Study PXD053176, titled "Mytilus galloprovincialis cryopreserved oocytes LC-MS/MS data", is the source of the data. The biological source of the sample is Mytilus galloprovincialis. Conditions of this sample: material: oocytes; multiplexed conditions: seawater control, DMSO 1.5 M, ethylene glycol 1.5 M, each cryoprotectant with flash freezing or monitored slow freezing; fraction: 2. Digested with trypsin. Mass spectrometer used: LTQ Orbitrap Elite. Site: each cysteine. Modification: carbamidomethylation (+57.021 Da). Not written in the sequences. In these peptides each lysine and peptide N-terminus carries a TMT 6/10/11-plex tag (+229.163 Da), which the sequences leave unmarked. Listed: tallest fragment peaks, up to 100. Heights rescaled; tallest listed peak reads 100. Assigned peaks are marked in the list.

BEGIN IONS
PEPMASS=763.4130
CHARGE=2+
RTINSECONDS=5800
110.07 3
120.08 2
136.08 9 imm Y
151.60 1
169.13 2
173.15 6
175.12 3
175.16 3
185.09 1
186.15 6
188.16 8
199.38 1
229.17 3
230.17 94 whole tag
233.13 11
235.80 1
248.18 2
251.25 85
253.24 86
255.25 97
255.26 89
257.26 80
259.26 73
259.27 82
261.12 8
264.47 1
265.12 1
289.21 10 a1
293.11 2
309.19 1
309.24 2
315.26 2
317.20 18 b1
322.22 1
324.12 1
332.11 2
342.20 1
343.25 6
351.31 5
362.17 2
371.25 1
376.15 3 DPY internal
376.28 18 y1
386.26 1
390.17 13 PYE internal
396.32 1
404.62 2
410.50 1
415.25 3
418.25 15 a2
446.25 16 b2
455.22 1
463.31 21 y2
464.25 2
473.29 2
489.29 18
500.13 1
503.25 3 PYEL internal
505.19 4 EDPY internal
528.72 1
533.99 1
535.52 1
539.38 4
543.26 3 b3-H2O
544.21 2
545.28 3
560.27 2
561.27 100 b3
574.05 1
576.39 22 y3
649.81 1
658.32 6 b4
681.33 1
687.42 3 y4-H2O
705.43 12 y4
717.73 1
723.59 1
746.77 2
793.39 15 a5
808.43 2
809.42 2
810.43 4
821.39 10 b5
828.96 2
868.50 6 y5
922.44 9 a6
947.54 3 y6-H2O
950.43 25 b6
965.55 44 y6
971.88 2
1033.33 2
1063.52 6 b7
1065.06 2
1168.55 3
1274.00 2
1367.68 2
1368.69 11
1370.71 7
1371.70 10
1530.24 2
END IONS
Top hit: SEDPYELSK 99%
PTMs: only the fixed ones; Precursor mass error: +2.4 ppm; From protein: Programmed cell death 8 (Apoptosis-inducing factor) (MGAL_10B067766, A0A8B6CT11); Organism: Mytilus galloprovincialis